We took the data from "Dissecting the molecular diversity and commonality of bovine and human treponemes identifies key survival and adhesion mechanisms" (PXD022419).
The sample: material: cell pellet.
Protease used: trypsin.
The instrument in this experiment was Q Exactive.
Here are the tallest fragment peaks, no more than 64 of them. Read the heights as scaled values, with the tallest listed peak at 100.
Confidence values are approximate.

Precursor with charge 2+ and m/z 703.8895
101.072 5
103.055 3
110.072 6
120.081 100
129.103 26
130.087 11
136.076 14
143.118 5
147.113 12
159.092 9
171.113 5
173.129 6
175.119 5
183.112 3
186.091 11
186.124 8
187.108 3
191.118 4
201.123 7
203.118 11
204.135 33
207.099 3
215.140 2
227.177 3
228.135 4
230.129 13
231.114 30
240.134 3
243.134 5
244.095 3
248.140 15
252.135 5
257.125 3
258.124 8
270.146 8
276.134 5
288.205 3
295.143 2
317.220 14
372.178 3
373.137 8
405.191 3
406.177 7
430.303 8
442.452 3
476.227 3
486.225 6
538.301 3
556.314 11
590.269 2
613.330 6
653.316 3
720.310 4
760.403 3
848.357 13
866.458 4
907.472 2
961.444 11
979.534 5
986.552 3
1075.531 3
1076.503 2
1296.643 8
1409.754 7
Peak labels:
- 120.081: imm(F)
- 129.103: y1-H2O+
- 130.087: y1-NH3+
- 147.113: y1+
- 173.129: a2+
- 183.112: b2-H2O+
- 186.124: y2-H2O+
- 187.108: y2-NH3+
- 201.123: b2+
- 204.135: y2+
- 252.135: internal GPP
- 270.146: b3-H2O+
- 538.301: y6-H2O+
- 556.314: y6+
- 613.330: y7+
- 760.403: y8+
- 907.472: y9+
Best hit: LSSVIFFGPPGTGK
How sure: very strong, 99%
Calculated mass: 1405.7606 Da
Precursor mass error: +2.8 ppm
Cleavages seen: 7 of 13
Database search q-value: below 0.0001
Precursor neutral mass: 1405.764 Da
Order not fixed by the main ion series: L1-S2, S3-I5, P9-T12